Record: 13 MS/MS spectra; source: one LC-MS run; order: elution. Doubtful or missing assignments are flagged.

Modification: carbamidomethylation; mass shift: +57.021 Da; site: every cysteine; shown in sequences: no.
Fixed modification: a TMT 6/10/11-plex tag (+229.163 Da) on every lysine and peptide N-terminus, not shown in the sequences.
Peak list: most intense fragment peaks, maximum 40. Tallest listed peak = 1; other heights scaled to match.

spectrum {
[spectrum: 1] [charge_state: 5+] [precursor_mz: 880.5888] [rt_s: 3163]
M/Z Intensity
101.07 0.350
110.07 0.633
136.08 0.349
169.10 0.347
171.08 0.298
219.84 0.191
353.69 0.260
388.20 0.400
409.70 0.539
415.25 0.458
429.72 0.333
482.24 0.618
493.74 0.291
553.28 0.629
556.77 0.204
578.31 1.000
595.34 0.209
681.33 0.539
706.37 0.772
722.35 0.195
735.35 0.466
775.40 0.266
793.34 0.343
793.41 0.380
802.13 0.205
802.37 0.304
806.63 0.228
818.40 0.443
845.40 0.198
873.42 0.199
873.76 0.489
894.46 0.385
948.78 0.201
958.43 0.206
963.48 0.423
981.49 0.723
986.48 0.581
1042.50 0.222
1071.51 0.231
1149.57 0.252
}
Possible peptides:
1. QGYQSTSPALS(ph)PTHQNS(ph)HYRPSPPHTS(ph)PAHQGASYR [less likely, 25%]
2. QGYQSTSPALS(ph)PT(ph)HQNSHYRPSPPHTS(ph)PAHQGASYR [less likely, 20%]
3. QGYQSTSPALSPT(ph)HQNS(ph)HYRPSPPHTS(ph)PAHQGASYR [less likely, 5%]
4. QGYQSTSPALS(ph)PT(ph)HQNS(ph)HYRPSPPHTSPAHQGASYR [less likely, 5%]
Observed mass: 4397.908 Da
Annotated peaks for the leading candidate:
101.07  Q immonium
110.07  H immonium
136.08  Y immonium
169.10  int(PA)
409.70  y7++
415.25  b2
493.74  y9++
553.28  y5
578.31  b3
681.33  y6
706.37  b4
775.40  b5-H2O
793.41  b5
818.40  y7
894.46  b6
963.48  b7-H2O
981.49  b7
986.48  y9
1149.57  b9

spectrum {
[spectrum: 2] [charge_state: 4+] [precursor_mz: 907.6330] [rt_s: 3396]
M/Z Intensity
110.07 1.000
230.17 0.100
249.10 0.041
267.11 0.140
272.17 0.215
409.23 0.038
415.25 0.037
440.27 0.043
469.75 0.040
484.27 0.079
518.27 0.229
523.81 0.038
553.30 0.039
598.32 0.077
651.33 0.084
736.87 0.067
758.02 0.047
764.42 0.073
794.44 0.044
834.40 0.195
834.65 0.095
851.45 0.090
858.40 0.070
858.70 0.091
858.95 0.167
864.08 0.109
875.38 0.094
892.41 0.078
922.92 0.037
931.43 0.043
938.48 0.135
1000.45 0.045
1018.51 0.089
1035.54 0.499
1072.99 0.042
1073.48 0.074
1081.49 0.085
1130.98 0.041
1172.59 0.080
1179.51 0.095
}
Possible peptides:
1. ANS(ph)NLT(ph)LTDT(ph)EHENTETDHPSSLQNHPR [less likely, 35%]
2. ANS(ph)NLT(ph)LT(ph)DTEHENTETDHPSSLQNHPR [less likely, 35%]
3. ANS(ph)NLTLT(ph)DT(ph)EHENTETDHPSSLQNHPR [less likely, 5%]
Observed mass: 3626.503 Da
Annotated peaks for the leading candidate:
110.07  H immonium
230.17  intact tag
249.10  int(EH-H2O)
267.11  int(EH)
272.17  y2
409.23  y3
415.25  b2
469.75  y8++
484.27  b3-H3PO4
518.27  y9++
598.32  b4-H3PO4
651.33  y5
764.42  y6
851.45  y7
858.40  y15-NH3++
892.41  b6-H3PO4
922.92  y16-NH3++
931.43  y16++
938.48  y8
1018.51  y9-NH3
1035.54  y9
1172.59  y10

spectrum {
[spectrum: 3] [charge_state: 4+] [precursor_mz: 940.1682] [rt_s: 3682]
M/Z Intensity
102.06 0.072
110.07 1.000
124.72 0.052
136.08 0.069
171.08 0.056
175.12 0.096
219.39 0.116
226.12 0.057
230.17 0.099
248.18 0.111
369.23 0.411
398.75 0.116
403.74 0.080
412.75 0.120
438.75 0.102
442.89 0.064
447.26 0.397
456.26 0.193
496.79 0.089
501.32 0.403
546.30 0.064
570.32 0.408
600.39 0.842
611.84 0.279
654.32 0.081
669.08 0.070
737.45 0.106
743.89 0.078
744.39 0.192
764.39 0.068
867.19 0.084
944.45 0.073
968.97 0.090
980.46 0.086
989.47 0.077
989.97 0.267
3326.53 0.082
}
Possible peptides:
1. SALVHSSVET(ph)YT(ph)PPDTSSASEDEGS(ph)LRRPGR [less likely, 15%]
2. SALVHSSVET(ph)YT(ph)PPDTSSAS(ph)EDEGSLRRPGR [less likely, 15%]
3. SALVHSSVET(ph)YT(ph)PPDTSS(ph)ASEDEGSLRRPGR [less likely, 10%]
4. SALVHSSVET(ph)YT(ph)PPDTS(ph)SASEDEGSLRRPGR [less likely, 10%]
Observed mass: 3756.644 Da
Annotated peaks for the leading candidate:
102.06  E immonium
110.07  H immonium
136.08  Y immonium
175.12  y1
230.17  intact tag
369.23  b5++
403.74  b6-H2O++
412.75  b6++
447.26  b7-H2O++
456.26  b7++
496.79  b8-H2O++
501.32  b3
570.32  b9++
600.39  b4
611.84  b10-H3PO4++
737.45  b5

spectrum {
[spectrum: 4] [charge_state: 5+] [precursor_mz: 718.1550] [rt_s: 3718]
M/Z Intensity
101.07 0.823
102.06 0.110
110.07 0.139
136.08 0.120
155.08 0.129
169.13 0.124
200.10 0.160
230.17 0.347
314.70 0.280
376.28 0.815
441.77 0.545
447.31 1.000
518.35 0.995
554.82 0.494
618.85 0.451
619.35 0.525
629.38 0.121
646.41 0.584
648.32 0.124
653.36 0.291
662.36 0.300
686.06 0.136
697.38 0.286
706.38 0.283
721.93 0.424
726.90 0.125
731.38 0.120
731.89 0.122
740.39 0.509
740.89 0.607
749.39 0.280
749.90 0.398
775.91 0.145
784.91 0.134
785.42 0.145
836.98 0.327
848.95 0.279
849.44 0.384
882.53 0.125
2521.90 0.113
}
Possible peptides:
1. ARPSQLPEQSSSAQQNGSVS(ph)DIS(ph)PVQAAK isolated at M+1 [less likely, 30%]
2. ARPSQLPEQSSSAQQNGS(ph)VSDIS(ph)PVQAAK isolated at M+1 [less likely, 30%]
3. ARPSQLPEQSSSAQQN(deam)GS(ph)VS(ph)DISPVQAAK [less likely, 10%]
4. ARPSQLPEQSSSAQQNGS(ph)VS(ph)DISPVQAAK isolated at M+1 [less likely, 5%]
Observed mass: 3585.739 Da (M+1 peak)
Annotated peaks for the leading candidate:
101.07  Q immonium
102.06  E immonium
200.10  int(AQ)
230.17  intact tag
376.28  y1
441.77  b6++
447.31  y2
518.35  y3
554.82  b8++
618.85  b9++
619.35  b9++ M+1
629.38  y4-NH3
646.41  y4
653.36  b10-H2O++
662.36  b10++
697.38  b11-NH3++
740.39  b12-H2O++
740.89  b12-NH3++
749.39  b12++
749.90  b12++ M+1
775.91  b13-H2O++
784.91  b13++
848.95  b14++
849.44  b14++ M+1
882.53  b6

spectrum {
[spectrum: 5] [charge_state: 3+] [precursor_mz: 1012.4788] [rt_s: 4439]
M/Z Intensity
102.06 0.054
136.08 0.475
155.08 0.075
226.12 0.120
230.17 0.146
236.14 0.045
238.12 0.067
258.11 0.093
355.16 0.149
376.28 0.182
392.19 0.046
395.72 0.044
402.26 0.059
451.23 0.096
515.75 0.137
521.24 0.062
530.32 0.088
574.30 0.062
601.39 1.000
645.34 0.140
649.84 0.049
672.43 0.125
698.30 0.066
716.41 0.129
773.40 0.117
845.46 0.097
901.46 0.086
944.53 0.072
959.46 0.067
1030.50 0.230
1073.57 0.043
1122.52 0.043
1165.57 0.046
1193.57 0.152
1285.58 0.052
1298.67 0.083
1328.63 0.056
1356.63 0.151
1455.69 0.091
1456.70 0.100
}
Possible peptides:
1. TQDQQEYYVTT(ph)PGAEVEDPQKA [about even, 40%]
2. TQDQQEYYVT(ph)TPGAEVEDPQKA [less likely, 15%]
Observed mass: 3034.415 Da
Annotated peaks for the leading candidate:
102.06  E immonium
136.08  Y immonium
230.17  intact tag
574.30  b3
672.43  y4
959.46  b6
1122.52  b7
1285.58  b8

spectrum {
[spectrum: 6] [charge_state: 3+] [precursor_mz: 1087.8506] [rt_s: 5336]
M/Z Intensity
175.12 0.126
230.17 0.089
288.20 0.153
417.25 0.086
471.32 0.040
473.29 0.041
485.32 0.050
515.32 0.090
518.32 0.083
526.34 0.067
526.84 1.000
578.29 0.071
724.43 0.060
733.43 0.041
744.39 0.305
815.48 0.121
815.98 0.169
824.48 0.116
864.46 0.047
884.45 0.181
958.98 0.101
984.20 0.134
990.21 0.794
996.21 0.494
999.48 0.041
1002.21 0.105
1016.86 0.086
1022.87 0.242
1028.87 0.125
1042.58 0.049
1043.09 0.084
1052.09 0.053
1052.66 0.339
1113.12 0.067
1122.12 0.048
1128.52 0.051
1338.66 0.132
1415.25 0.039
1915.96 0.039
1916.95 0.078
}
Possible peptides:
1. ERPKT(ph)PPSNLS(ph)PIEDAS(ph)PTEELR [highly likely, 95%]
Monoisotopic mass: 3260.5174 Da; Error: +3.8 ppm; Matched intensity: 46%; Observed mass: 3260.530 Da; Stretches of unproven order: E1-R2, P3-K4, T5-S17, P18-E20
Annotated peaks:
175.12  y1
230.17  intact tag
288.20  y2
417.25  y3
485.32  b4++
515.32  b2
526.84  b5-H3PO4++
724.43  b9-H3PO4++
744.39  y6
864.46  b11-H3PO4++
884.45  y8-H3PO4
999.48  y9-H3PO4
1052.66  b5-H3PO4
1128.52  y10-H3PO4
1338.66  y12-H3PO4

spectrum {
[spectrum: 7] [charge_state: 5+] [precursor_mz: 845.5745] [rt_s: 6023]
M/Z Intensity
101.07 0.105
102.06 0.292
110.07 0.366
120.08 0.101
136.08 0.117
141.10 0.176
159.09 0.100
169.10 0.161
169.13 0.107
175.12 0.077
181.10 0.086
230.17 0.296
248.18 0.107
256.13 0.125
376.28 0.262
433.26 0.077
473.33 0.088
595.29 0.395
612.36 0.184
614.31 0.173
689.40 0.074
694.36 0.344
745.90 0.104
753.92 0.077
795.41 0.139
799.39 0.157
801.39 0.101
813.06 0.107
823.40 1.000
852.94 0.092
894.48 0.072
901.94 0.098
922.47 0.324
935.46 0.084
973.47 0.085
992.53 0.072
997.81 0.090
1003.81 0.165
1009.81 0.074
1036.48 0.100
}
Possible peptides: unassigned
Observed mass: 4222.836 Da

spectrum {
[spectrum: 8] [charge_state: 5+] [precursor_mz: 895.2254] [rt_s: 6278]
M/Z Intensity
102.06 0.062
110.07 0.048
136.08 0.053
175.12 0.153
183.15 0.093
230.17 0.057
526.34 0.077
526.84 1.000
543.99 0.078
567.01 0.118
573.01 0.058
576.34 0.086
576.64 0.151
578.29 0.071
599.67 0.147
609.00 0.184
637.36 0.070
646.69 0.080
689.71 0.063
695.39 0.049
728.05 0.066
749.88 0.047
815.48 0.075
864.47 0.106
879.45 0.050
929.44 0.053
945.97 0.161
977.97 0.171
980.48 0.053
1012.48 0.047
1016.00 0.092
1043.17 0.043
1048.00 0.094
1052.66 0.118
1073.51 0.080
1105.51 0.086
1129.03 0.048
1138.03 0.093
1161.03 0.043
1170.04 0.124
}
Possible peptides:
1. ERPKT(ph)PPSNLS(ph)PIEDAS(ph)PTEELRQAAEM(ox)EELHR [more likely than not, 65%]
2. ERPKT(ph)PPS(ph)NLSPIEDAS(ph)PTEELRQAAEM(ox)EELHR [less likely, 15%]
Observed mass: 4471.091 Da
Annotated peaks for the leading candidate:
102.06  E immonium
110.07  H immonium
175.12  y1
230.17  intact tag
526.84  b5-H3PO4++
749.88  y12++
864.47  b11-H3PO4++
929.44  y15++
945.97  y16-CH4SO++
977.97  y16++
1012.48  y17-H3PO4++
1048.00  y18-H3PO4++
1052.66  b5-H3PO4
1105.51  y19-H3PO4++
1170.04  y20-H3PO4++

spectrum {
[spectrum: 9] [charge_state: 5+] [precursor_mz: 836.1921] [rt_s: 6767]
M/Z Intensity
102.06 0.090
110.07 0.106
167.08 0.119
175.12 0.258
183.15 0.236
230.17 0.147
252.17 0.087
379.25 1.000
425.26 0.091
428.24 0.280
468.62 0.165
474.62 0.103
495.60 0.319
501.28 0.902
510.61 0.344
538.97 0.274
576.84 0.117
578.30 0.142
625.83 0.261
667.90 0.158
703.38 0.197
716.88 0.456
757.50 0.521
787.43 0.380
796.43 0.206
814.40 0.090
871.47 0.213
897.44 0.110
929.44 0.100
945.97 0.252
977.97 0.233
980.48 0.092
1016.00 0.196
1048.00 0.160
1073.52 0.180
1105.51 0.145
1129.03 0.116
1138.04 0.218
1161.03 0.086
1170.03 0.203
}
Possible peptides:
1. SKT(ph)PPSNLS(ph)PIEDAS(ph)PTEELRQAAEM(ox)EELHR [more likely than not, 70%]
2. S(ph)KTPPSNLS(ph)PIEDAS(ph)PTEELRQAAEM(ox)EELHR [less likely, 15%]
Observed mass: 4175.924 Da
Annotated peaks for the leading candidate:
102.06  E immonium
110.07  H immonium
175.12  y1
230.17  intact tag
379.25  b3-H3PO4++
425.26  y3
428.24  b3++
576.84  b7-H3PO4++
625.83  b7++
716.88  b9-H3PO4++
757.50  b3-H3PO4
814.40  b10++
897.44  y15-CH4SO++
929.44  y15++
945.97  y16-CH4SO++
977.97  y16++
1048.00  y18-H3PO4++
1105.51  y19-H3PO4++
1170.03  y20-H3PO4++

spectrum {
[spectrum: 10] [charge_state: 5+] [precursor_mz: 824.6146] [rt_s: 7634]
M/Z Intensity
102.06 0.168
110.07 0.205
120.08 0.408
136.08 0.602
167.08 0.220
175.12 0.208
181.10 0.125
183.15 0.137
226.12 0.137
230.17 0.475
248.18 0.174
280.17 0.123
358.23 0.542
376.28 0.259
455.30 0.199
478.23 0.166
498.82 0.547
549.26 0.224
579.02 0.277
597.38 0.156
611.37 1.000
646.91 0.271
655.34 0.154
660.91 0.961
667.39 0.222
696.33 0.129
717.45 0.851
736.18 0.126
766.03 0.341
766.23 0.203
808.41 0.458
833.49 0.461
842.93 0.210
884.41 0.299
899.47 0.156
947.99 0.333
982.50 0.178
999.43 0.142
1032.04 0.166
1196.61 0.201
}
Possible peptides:
1. QPPKSPQVLYS(ph)PVS(ph)PLS(ph)PHRLLDTSFASSER [highly likely, 90%]
Monoisotopic mass: 4118.0086 Da; Error: +6.8 ppm; Matched intensity: 73%; Observed mass: 4118.037 Da; Stretches of unproven order: P2-K4, P6-Q7, Y10-S17, P18-L22, T24-S25, S28-E30
Annotated peaks:
102.06  E immonium
110.07  H immonium
120.08  F immonium
136.08  Y immonium
175.12  y1
226.12  int(PQ)
230.17  intact tag
358.23  b1
455.30  b4++
478.23  y4
498.82  b5++
549.26  y5
611.37  b7++
660.91  b8++
696.33  y6
717.45  b9++
808.41  y14++
833.49  b11-H3PO4++
842.93  y15-H3PO4++
884.41  y8
899.47  y16-H3PO4++
947.99  y17-H3PO4++
999.43  y9

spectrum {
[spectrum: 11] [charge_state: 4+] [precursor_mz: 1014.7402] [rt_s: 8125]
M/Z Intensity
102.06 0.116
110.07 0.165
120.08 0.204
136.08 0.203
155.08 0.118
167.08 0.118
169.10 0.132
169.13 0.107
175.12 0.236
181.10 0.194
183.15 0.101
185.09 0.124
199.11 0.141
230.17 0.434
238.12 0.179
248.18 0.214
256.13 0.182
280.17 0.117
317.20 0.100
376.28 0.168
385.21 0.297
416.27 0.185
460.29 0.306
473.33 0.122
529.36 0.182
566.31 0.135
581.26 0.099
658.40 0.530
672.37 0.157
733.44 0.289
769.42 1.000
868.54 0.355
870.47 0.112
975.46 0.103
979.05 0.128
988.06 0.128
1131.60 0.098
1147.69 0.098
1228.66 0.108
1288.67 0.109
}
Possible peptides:
1. SVIEPLPVT(ph)PTRDVATSPIS(ph)PTENNT(ph)TPPDALTR [less likely, 15%]
2. SVIEPLPVT(ph)PTRDVATSPIS(ph)PT(ph)ENNTTPPDALTR [less likely, 10%]
3. SVIEPLPVT(ph)PTRDVATS(ph)PIS(ph)PTENNTTPPDALTR [less likely, 10%]
4. SVIEPLPVTPTRDVATS(ph)PIS(ph)PTENNT(ph)TPPDALTR [less likely, 5%]
Observed mass: 4054.932 Da
Annotated peaks for the leading candidate:
102.06  E immonium
167.08  int(SP-H2O)
175.12  y1
181.10  int(PT-H2O)
185.09  int(SP)
199.11  int(PT)
230.17  intact tag
317.20  b1
385.21  y7++
416.27  b2
460.29  y4
529.36  b3
658.40  b4
672.37  y6
769.42  y7
868.54  b6
870.47  y8
988.06  b17-H3PO4++
1147.69  b9-H3PO4

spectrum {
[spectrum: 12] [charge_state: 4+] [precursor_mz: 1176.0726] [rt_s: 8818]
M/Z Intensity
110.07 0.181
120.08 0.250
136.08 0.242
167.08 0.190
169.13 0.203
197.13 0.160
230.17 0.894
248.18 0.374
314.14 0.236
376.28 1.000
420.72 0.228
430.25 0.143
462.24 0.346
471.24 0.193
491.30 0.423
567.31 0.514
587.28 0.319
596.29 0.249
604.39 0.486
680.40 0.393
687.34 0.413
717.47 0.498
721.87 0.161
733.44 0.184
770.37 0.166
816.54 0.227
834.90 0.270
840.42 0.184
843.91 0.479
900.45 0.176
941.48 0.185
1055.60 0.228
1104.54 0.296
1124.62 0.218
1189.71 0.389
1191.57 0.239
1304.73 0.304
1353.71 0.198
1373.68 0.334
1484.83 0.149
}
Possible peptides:
1. AEHICTYSLS(ph)PSELPVASVEKDS(ph)PES(ph)PFEVIIDK [more likely than not, 75%]
2. AEHICTYSLS(ph)PSELPVAS(ph)VEKDSPES(ph)PFEVIIDK [less likely, 20%]
Observed mass: 4700.261 Da
Annotated peaks for the leading candidate:
110.07  H immonium
120.08  F immonium
136.08  Y immonium
169.13  int(PV-CO)
197.13  int(PV)
230.17  intact tag
314.14  int(PSE)
376.28  y1
420.72  b5++
430.25  b2
462.24  b6-H2O++
471.24  b6++
491.30  y2
567.31  b3
587.28  b8-H2O++
596.29  b8++
604.39  y3
680.40  b4
687.34  b10-H3PO4++
717.47  y4
816.54  y5
840.42  b5
843.91  b13-H3PO4++
900.45  b14-H3PO4++
941.48  b6
1104.54  b7
1189.71  y8
1191.57  b8
1353.71  y20-H3PO4++
1373.68  b10-H3PO4
1484.83  y11-H3PO4

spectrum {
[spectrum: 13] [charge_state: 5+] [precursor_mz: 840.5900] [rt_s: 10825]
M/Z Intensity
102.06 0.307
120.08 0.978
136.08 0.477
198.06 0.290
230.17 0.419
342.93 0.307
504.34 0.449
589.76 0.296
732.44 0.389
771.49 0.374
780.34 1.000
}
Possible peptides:
1. SSCSEYS(ph)PSIES(ph)DPEGFEIS(ph)PEKIIEVQK [less likely, 15%]
2. SSCSEYS(ph)PS(ph)IESDPEGFEIS(ph)PEKIIEVQK [less likely, 15%]
3. SSCSEY(ph)S(ph)PSIESDPEGFEIS(ph)PEKIIEVQK [less likely, 10%]
Observed mass: 4197.914 Da
Annotated peaks for the leading candidate:
102.06  E immonium
120.08  F immonium
136.08  Y immonium
230.17  intact tag
504.34  y2
732.44  y4
771.49  y9++
780.34  b5

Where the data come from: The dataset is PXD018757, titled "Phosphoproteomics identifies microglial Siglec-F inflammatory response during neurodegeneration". Biological source: Mus musculus. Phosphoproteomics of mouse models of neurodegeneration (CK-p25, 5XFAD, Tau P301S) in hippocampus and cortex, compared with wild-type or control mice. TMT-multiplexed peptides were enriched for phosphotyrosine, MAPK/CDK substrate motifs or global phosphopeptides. Experimental condition: method: TMT labelled, phosphopeptide enrichment, LC-MS/MS. Proteins were proteolysed with trypsin. Acquired with HCD fragmentation.